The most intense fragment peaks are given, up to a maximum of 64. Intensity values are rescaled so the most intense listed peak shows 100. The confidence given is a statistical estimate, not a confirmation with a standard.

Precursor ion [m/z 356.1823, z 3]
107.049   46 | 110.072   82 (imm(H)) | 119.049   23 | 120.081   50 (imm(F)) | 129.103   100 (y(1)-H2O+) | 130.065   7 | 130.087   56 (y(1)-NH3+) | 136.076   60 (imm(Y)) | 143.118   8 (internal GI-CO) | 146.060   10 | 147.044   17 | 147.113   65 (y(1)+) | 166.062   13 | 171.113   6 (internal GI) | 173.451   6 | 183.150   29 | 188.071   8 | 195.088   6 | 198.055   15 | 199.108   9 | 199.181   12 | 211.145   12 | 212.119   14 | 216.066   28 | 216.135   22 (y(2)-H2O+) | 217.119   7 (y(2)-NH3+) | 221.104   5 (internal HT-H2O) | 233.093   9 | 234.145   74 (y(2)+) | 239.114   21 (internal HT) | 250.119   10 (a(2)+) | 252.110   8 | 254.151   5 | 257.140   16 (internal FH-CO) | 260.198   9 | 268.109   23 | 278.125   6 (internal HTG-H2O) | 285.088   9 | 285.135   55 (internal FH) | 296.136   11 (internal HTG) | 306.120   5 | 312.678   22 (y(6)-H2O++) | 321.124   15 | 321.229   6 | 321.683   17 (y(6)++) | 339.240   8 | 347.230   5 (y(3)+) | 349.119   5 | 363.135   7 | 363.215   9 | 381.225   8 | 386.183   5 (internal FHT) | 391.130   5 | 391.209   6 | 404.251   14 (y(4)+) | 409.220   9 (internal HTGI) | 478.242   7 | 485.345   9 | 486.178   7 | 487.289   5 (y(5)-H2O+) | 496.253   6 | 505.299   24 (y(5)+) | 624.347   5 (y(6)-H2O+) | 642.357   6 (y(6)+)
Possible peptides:
1) NYFHTGISK	99%
Calculated mass: 1065.5243 Da
Matched intensity: 65%
Bond coverage: 6 of 8
Source protein: Small ribosomal subunit protein uS3 (rpsC, Q8RIG1)
Protein positions: 46-54
Residues the ladder does not order: N1-F3

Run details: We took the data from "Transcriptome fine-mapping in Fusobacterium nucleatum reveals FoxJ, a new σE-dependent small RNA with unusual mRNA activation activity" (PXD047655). Taxon: Fusobacterium nucleatum subsp. nucleatum ATCC 23726. Experimental condition: strain: ATCC 23726; material: cells; genome: NZ_CP028109.1. Proteins were cut into peptides with trypsin. Mass spectrometer: Orbitrap Fusion. Fragmentation method: HCD.